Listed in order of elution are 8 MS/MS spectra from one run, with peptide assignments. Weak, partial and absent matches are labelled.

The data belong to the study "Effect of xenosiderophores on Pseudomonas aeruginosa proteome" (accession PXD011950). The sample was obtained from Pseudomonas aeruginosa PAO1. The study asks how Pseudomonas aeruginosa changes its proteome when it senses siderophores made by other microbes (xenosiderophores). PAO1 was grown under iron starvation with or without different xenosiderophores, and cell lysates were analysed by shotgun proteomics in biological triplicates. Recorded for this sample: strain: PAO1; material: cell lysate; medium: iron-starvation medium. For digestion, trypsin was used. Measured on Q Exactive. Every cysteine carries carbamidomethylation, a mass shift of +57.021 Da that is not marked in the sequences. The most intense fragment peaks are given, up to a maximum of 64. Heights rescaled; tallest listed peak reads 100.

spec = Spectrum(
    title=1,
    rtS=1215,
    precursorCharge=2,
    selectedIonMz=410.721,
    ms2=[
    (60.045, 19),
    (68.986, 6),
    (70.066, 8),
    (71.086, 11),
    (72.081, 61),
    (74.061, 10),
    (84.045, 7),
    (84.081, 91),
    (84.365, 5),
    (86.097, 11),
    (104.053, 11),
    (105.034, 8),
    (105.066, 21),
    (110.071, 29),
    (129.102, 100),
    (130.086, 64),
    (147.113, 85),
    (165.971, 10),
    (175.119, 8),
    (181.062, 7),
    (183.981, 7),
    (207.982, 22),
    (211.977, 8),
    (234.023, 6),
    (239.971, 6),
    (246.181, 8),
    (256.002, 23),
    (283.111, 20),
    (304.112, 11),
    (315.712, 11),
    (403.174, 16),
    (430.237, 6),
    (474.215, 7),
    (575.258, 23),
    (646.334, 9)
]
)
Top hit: RMDATVK
Confidence: 0.75
Alternative assignments: something unlisted (prob. 0.25)
Peak identities:
72.08	V immonium
74.06	T immonium
84.08	K-NH3 immonium
104.05	M immonium
129.10	y1-H2O
130.09	y1-NH3
147.11	y1
246.18	y2
403.17	b3
474.22	b4
575.26	b5
646.33	y6-H2O

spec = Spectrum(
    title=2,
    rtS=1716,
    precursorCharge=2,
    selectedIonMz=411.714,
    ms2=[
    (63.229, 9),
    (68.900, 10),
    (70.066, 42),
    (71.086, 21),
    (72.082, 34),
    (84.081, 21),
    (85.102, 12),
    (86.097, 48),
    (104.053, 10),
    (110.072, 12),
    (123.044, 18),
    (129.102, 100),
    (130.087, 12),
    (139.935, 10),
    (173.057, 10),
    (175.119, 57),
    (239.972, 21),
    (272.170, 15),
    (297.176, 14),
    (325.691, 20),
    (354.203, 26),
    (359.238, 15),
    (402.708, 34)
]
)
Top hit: unidentified

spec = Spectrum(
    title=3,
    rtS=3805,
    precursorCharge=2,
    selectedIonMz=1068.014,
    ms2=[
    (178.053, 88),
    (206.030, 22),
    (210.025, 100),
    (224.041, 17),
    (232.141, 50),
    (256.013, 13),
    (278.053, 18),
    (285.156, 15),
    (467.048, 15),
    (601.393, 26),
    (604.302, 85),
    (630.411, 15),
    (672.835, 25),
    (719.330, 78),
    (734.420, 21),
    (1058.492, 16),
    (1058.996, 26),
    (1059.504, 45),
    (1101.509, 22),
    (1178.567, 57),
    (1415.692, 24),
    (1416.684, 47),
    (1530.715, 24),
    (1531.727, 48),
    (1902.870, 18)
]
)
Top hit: unassigned

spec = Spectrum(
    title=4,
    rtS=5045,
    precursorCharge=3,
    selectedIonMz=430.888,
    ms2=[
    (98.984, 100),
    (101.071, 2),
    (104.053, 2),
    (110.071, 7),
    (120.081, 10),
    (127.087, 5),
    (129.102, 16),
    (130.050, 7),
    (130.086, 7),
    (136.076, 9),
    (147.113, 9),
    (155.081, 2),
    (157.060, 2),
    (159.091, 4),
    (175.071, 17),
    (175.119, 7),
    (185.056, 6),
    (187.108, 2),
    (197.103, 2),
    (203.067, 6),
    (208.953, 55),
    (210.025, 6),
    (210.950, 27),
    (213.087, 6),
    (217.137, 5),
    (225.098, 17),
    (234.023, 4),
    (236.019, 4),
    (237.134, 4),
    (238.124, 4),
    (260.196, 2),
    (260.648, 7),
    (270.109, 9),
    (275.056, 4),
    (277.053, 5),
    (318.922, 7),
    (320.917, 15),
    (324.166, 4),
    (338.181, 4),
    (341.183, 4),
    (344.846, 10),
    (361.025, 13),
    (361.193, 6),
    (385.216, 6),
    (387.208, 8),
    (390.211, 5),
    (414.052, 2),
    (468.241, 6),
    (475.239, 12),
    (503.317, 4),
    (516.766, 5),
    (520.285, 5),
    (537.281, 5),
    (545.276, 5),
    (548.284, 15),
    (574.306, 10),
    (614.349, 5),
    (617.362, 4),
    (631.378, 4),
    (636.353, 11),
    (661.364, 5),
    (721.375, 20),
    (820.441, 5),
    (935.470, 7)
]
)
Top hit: no reliable match
Several fragments fit a peptide of similar m/z: DSGPDVFVHYR (3+, m/z 431.21): y1 175.12, b2 203.07, y2 338.18, y3 475.24, y4 574.31, y5 721.38, y6 820.44, y7 935.47

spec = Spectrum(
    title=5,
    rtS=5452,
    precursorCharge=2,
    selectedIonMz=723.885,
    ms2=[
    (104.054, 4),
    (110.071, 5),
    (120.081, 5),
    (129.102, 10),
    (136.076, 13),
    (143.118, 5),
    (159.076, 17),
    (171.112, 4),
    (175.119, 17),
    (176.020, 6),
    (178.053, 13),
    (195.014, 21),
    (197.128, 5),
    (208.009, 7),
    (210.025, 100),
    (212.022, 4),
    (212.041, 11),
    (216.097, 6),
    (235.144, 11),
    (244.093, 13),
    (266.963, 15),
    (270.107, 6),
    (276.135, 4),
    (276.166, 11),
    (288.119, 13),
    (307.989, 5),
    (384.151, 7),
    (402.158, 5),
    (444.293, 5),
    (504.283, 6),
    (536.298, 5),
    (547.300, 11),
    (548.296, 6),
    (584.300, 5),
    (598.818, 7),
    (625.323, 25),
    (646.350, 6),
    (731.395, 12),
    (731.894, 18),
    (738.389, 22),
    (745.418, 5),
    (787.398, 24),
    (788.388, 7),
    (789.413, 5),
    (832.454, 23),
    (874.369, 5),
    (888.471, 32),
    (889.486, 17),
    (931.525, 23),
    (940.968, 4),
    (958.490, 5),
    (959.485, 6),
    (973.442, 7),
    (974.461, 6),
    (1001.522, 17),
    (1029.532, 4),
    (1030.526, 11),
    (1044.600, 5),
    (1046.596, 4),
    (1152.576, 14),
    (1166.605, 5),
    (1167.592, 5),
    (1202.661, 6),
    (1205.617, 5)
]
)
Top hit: NEGTIVSVSDGIVR via the M+1 peak
Confidence: 0.90
Peak identities:
175.12	y1
216.10	a2
244.09	b2
384.15	b4-H2O
402.16	b4
444.29	y4
646.35	y6
745.42	y7
832.45	y8
931.53	y9
1044.60	y10
1202.66	y12
Likely co-fragmented peptide: TGEMATDPVVHAGLGLGEQER (3+, m/z 723.02): b2 159.08, b3 288.12, y7 788.39, y9 958.49, y10 1029.53

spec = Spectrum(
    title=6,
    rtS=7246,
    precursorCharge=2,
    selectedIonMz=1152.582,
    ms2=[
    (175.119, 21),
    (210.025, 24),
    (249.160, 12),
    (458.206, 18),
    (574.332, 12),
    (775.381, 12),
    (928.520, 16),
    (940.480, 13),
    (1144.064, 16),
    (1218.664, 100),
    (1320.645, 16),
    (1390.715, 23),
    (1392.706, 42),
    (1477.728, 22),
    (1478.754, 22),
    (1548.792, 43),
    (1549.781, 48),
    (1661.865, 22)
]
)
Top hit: GQPTCVLASGDPMLFGVGASLAR
Confidence: 0.90
Protein match: Precorrin-6Y C(5,15)-methyltransferase [decarboxylating] (cobL, Q9HZU0) | Residues: 73-95
Peak identities:
175.12	y1
458.21	int PTCV
574.33	y6
1144.06	precursor-NH3²⁺
1218.66	y12
1390.72	y14
1477.73	y15
1548.79	y16
1661.87	y17

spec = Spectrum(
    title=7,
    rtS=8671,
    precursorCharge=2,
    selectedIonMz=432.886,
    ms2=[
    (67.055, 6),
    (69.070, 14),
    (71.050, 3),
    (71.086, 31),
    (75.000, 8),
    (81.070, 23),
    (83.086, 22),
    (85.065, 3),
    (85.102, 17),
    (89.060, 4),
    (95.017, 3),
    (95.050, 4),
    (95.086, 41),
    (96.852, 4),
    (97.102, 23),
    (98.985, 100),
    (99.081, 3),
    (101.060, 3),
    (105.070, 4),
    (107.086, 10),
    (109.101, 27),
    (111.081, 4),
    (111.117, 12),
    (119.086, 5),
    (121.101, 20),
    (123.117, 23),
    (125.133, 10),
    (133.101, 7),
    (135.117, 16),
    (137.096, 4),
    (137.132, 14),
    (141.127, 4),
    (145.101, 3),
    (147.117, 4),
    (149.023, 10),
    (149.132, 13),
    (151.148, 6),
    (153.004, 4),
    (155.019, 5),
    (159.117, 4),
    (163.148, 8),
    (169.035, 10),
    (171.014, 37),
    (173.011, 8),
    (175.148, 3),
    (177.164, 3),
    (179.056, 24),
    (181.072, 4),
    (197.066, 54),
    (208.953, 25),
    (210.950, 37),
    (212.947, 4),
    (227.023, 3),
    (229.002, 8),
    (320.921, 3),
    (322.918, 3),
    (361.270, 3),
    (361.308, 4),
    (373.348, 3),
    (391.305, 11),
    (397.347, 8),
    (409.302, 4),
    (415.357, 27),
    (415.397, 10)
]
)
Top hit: no confident match

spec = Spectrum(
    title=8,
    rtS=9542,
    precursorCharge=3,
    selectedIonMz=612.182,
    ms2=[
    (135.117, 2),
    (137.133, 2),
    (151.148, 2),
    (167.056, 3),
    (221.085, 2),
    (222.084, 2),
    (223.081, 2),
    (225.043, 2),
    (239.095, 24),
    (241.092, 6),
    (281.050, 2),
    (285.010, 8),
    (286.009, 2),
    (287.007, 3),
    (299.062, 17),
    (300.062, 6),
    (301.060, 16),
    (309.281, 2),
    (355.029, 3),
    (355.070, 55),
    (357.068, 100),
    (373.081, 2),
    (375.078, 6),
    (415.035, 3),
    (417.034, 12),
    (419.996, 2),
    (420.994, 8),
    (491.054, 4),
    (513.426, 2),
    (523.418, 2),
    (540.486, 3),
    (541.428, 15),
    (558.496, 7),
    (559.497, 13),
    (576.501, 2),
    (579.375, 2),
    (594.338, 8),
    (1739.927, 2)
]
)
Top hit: none found